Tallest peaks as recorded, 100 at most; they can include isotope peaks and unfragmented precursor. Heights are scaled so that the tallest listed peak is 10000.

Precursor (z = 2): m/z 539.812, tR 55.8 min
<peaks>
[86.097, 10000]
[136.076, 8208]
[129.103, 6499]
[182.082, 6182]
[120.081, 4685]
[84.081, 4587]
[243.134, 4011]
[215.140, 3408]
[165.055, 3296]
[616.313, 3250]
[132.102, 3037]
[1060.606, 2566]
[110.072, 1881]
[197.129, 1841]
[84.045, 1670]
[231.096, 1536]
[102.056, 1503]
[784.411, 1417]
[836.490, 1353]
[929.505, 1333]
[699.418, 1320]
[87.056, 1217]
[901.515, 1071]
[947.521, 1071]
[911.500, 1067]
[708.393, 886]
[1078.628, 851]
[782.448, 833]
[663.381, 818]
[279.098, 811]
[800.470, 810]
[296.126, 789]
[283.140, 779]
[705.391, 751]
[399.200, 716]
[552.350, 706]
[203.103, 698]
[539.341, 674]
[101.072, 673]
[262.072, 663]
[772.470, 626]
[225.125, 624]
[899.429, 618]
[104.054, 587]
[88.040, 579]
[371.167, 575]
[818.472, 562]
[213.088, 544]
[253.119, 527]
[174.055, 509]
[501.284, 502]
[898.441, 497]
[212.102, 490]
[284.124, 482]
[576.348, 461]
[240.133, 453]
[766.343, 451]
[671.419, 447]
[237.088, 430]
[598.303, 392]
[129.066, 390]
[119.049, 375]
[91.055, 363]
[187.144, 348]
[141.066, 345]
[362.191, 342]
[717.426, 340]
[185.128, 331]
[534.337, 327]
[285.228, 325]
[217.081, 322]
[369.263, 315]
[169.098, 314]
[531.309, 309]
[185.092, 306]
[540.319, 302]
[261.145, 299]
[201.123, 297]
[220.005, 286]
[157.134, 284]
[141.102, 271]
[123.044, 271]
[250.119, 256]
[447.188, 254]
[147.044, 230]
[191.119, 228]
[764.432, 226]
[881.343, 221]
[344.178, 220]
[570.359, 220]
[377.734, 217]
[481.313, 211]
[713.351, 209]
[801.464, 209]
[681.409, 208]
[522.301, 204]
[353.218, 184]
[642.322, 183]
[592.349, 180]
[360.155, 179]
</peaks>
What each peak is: y1 (132.102) | y2 (261.145) | y3 (362.191) | y6 (708.393) | y7 (836.490) | b2 (243.134) | b5 (570.359) | b6 (717.426) | b7 (818.472) | b8 (947.521) | y3-H2O (344.178) | b2-H2O (225.125) | b3-H2O (353.218) | b4-H2O (481.313) | b5-H2O (552.350) | b6-H2O (699.418) | b7-H2O (800.470) | b8-H2O (929.505) | a1 (102.056) | a2 (215.140) | imm. E-H2O (84.045) | imm. K-NH3 (84.081) | imm. L/I (86.097) | imm. F (120.081)
Top hit: ELKKAFTEL
Match probability: 99%
Share of listed intensity explained: 39%; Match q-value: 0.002; Source protein: Prefoldin subunit 1 (PFDN1, O60925); Protein positions: 8-16; Protein's organism: Homo sapiens; Observed mass: 1077.609 Da; Stretches of unproven order: E1-L2, K4-A5

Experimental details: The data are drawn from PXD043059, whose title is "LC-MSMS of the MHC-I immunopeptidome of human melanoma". Source organism: Homo sapiens. The sample: extract: MHC class I immunoprecipitated peptides. Digestion: none; peptides measured without protease treatment. Tandem mass spectra were obtained on orbitrap.